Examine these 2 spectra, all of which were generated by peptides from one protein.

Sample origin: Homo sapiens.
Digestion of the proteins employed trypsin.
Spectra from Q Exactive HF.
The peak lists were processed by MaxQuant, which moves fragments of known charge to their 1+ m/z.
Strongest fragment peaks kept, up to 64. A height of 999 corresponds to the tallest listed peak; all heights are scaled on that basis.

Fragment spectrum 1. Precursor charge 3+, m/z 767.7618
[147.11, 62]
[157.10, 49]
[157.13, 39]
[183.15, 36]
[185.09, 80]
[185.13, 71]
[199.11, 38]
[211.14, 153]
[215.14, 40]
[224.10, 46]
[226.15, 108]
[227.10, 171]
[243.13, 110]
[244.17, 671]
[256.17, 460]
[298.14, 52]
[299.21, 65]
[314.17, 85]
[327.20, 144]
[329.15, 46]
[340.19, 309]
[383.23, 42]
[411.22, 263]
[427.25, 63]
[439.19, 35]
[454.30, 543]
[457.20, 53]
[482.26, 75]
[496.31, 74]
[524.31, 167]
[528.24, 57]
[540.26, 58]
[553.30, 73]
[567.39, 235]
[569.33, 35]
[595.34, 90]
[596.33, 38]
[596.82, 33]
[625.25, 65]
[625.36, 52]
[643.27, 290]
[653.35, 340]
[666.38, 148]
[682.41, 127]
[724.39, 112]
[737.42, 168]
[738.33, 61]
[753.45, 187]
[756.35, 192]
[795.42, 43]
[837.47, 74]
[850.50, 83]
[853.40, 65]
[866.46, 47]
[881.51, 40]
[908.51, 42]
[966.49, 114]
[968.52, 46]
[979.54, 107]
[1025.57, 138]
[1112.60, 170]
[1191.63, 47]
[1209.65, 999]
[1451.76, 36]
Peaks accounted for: 1209.65 = y12; 244.17 = y2; 454.30 = y4; 256.17 = b3; 653.35 = y13-17^2; 340.19 = internal PEL; 411.22 = internal LAPE; 567.39 = y5; 753.45 = y7; 227.10 = internal PE; 1112.60 = y11; 737.42 = b8; 524.31 = internal PELAL; 211.14 = internal IP; 666.38 = b7; 327.20 = b4; 1025.57 = y10; 682.41 = y6; 243.13 = internal EL; 226.15 = y2-18; 979.54 = b10; 314.17 = internal ELA; 850.50 = b9; 185.09 = internal PS; 553.30 = b6; 185.13 = internal AL; 299.21 = a4; 427.25 = internal ELAL; 147.11 = y1; 528.24 = internal PSGSQA; 457.20 = internal PSGSQ; 298.14 = internal APE; 157.10 = internal PS-28; 1191.63 = y12-18; 968.52 = y9; 329.15 = internal PSGS; 215.14 = internal EL-28; 881.51 = y8; 157.13 = internal AL-28; 199.11 = internal PE-28; 596.33 = y12-18^2; 183.15 = internal IP-28; 1451.76 = y14; 596.82 = y12-17^2
Peptide call: AALAPELALEIPSGSQADIPLPK
Confidence in the match: very strong, 99%

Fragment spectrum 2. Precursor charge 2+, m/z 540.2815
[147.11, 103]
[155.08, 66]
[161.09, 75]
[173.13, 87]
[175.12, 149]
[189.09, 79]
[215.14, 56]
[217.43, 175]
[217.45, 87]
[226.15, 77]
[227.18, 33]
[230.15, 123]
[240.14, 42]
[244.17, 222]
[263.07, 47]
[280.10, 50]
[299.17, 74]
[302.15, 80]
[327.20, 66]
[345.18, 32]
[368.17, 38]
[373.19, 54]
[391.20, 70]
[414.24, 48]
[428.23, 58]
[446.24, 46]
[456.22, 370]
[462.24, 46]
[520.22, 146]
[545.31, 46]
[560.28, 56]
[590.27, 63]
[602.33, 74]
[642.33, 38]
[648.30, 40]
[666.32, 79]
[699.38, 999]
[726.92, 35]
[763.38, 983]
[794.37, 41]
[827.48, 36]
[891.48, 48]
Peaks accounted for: 699.38 = y7-64; 763.38 = y7; 244.17 = y2; 520.22 = internal PGFAM[+15.9949]; 147.11 = y1; 302.15 = internal PGF; 189.09 = b2; 666.32 = y6; 226.15 = y2-18; 161.09 = a2; 299.17 = b3-18; 602.33 = y6-64; 391.20 = y3; 327.20 = y3-64; 373.19 = y3-18; 891.48 = y8; 414.24 = b4; 545.31 = y5-64; 446.24 = y8^2; 462.24 = y4; 827.48 = y8-64; 345.18 = b7^2
Peptide call: STKPGFAM[+15.9949]PK
Confidence in the match: very strong, 99%

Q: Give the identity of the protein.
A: Protein AHNAK2 (AHNAK2, Q8IVF2).